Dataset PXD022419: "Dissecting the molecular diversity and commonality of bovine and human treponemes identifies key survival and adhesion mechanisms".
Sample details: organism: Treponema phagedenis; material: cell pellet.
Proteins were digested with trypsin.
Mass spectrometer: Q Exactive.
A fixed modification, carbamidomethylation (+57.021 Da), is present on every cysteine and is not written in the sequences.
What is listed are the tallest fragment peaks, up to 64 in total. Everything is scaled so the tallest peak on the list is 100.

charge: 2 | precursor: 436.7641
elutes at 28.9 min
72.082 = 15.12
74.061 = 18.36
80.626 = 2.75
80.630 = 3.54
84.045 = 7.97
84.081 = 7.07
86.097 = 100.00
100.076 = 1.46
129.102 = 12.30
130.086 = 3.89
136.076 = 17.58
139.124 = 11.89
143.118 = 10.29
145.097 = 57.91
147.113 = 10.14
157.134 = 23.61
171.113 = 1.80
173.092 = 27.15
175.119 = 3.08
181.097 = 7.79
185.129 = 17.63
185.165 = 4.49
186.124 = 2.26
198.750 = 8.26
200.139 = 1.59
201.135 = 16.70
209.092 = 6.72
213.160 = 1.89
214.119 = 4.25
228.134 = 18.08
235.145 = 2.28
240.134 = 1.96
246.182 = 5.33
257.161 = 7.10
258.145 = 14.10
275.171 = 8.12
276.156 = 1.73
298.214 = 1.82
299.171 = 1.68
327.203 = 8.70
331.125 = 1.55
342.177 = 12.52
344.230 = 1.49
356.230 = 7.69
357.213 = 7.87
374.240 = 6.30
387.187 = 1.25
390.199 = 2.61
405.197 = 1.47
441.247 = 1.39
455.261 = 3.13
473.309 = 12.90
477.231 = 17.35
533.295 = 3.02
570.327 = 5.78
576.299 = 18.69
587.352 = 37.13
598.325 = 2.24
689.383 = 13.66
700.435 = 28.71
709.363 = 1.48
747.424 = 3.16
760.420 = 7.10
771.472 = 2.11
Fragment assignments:
mz,ion
86.097,L/I immonium
145.097,a2
587.352,y5
700.435,y6
173.092,b2
74.061,a1
228.134,int. IN
72.082,V immonium
473.309,y4
342.177,int. NVQ
129.102,y1-H2O
147.113,y1
327.203,int. INV
84.045,Q-NH3 immonium
357.213,y3-NH3
356.230,y3-H2O
84.081,K-NH3 immonium
374.240,y3
570.327,y5-NH3
246.182,y2
214.119,int. NV
130.086,y1-NH3
455.261,int. INVQ
186.124,int. NV-CO
771.472,y7
299.171,int. AIN
200.139,int. IN-CO
441.247,int. NVQV
Leading candidate: TAINVQVK
Certainty: almost certain, 99%
Modifications: none
Formula: C38H69N11O12
Mass error: +1.1 ppm
Cleavages seen: 7 of 7
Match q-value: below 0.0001
Precursor neutral mass: 871.514 Da
Residues whose order the peaks leave open: none
Further peaks fit a co-eluting peptide: LAIVSDQK (2+, m/z 437.26): b2 185.129, y2 275.171, b3 298.214, y3 390.199, y4 477.231, y5 576.299, y6 689.383, y7 760.420